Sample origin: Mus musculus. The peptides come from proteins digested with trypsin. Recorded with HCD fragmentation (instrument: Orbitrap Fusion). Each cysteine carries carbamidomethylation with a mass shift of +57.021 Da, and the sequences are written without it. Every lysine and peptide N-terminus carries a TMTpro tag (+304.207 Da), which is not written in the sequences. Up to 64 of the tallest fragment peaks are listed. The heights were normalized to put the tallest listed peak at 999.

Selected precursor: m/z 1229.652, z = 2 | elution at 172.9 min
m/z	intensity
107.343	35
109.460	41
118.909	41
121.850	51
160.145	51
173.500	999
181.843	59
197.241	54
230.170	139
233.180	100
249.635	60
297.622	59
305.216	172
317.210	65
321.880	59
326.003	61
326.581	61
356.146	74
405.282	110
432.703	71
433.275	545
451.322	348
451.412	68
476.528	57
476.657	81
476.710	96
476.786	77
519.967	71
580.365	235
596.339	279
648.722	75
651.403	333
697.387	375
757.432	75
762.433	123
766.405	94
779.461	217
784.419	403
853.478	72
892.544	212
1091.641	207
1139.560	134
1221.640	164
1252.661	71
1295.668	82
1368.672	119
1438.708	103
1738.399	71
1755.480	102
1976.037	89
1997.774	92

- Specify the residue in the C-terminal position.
  Lysine, symbol K.

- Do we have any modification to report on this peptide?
  No, nothing to report.

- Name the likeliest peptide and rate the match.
  QYTSPEEIDAQLQAEK
Confidence: secure, 99%
Lower-ranked matches: none in contention

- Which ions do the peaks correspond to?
  305.216 cleaved tag; 356.146 internal PEE; 405.282 a1; 433.275 b1; 451.322 y1; 580.365 y2; 596.339 b2; 651.403 y3; 697.387 b3; 762.433 y4-NH3; 766.405 b4-H2O; 779.461 y4; 784.419 b4; 892.544 y5; 1091.641 y7; 1139.560 b7; 1438.708 b10

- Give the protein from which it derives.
  28 kDa heat- and acid-stable phosphoprotein (Pdap1, Q3UHX2), residues 16 to 31.

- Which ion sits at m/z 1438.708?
  You are looking at b10 at m/z 1438.708, which corresponds to the first 10 residues (QYTSPEEIDA), charge 1+.

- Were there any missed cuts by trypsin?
  Zero.

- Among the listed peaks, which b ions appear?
  b1, b2, b3, b4, b7 and b10.